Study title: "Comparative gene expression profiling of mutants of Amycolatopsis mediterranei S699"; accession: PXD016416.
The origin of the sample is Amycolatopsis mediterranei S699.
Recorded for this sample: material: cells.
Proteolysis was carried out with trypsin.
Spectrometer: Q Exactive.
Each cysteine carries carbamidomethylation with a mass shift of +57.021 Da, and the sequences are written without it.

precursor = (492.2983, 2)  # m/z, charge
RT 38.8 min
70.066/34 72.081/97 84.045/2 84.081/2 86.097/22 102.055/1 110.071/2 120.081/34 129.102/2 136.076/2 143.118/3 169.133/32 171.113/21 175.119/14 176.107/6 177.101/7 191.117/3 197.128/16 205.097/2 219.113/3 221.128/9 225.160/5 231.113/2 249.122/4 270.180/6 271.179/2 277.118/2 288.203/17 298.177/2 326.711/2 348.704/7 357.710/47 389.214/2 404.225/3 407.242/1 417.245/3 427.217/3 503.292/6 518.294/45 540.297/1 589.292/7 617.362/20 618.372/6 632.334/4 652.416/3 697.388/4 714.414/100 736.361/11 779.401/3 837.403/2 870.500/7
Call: LGVPVTELR (confidence 99%)
Modifications: none
Calculated mass: 982.5811 Da
Precursor error: +0.9 ppm
Share of listed intensity explained: 79%
Bonds covered: 8 of 8
Source protein: Malate dehydrogenase (mdh, A0A9R0NYX6)
Organism: Amycolatopsis mediterranei
Measured neutral mass: 982.582 Da
Residues whose order the peaks leave open: none
Matched peaks: Imm-P at 70.066, Imm-V at 72.081, Imm-E-18 at 84.045, Imm-L/I at 86.097, Imm-E at 102.055, a2 at 143.118, int(VP-28) at 169.133, b2 at 171.113, y1 at 175.119, int(VP) at 197.128, b3 at 270.180, y2-17 at 271.179, y2 at 288.203, int(PVT) at 298.177, y6-18^2+ at 348.704, y6^2+ at 357.710, y7^2+ at 407.242, y3 at 417.245, int(PVTE) at 427.217, y4 at 518.294, y5 at 617.362, y6-17 at 697.388, y6 at 714.414, y8 at 870.500